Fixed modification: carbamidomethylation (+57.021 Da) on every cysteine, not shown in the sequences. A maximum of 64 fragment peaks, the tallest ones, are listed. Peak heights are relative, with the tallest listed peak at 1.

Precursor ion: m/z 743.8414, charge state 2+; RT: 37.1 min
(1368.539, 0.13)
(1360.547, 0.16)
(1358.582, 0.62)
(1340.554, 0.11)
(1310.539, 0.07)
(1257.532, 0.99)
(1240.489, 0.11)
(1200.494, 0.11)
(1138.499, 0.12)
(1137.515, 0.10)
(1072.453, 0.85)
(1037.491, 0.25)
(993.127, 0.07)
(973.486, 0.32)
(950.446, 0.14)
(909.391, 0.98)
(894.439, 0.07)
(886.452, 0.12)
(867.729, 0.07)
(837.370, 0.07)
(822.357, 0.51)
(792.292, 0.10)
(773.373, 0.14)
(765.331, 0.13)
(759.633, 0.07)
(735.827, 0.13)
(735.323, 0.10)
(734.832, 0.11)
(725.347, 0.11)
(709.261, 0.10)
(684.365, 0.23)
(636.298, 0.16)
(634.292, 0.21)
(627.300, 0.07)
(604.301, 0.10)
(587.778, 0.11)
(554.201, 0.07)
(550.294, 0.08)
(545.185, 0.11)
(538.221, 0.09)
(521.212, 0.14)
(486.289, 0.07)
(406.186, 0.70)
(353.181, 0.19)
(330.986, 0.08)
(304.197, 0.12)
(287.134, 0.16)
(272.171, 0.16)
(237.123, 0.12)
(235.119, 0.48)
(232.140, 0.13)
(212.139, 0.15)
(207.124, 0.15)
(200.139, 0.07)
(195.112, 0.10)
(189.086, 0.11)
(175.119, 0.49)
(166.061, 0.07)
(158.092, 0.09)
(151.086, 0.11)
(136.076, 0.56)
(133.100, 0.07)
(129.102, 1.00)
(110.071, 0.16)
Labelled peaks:
mz,ion
175.119,y1+ +R
406.186,y3+ +CA
521.212,y4+ +D
634.292,y5+ +L
765.331,y6+ +M
822.357,y7+ +G
909.391,y8+ +S
1072.453,y9+ +Y
1257.532,y11+ +GQ
1358.582,y12+ +T
158.092,y1-NH3+
212.139,b2-H2O+
734.832,precursor-H2O++
735.323,precursor-NH3++
287.134,int(TGQ)
136.076,immonium Y
735.827,precursor-NH3++ 13C
Top candidate: KTGQYSGMLDCAR
Estimated confidence: very high, 99%
Calculated mass: 1485.6704 Da
Mass error: -1.5 ppm
Bonds covered: 10 of 12
Organism: Homo sapiens
Neutral mass: 1485.668 Da

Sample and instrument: The sample was obtained from Homo sapiens. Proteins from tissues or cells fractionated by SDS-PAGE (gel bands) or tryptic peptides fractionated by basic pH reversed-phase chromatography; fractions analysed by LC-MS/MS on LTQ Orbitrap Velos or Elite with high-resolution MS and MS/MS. The proteins were cleaved with trypsin. Note that fragmentation was by HCD.